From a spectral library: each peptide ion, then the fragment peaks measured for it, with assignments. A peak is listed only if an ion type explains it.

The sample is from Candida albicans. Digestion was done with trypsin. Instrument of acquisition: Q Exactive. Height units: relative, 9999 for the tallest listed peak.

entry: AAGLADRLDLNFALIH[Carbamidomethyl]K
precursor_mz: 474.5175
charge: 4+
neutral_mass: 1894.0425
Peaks
[1582.865, 9999][y13] [1565.850, 3278][y13-NH3] [785.465, 3772][y6]
[756.420, 935][y12^2+] [638.400, 5351][y5] [454.279, 2534][y3]
[341.193, 3676][y2] [200.103, 512][b3] [171.113, 665][int(GL)]
[147.112, 1438][y1] [143.118, 3476][int(GL-CO)] [143.081, 1388][b2]
END
Estimated probability: 0.90

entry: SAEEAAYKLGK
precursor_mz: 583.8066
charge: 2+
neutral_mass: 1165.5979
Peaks
[1166.613, 8495][precursor] [1008.542, 3991][y9] [991.517, 1676][y9-NH3]
[990.529, 6403][y9-H2O] [879.487, 8184][y8] [861.479, 1774][y8-H2O]
[750.453, 9999][y7] [679.414, 6870][y6] [608.379, 4829][y5]
[470.187, 1606][b5-H2O] [445.313, 1896][y4] [317.219, 2144][y3]
[288.119, 2977][b3] [204.135, 1673][y2] [159.077, 7048][b2]
[147.112, 2230][y1] [136.075, 2297][imm(Y)] [129.102, 7342][y1-H2O]
END
Estimated probability: 0.99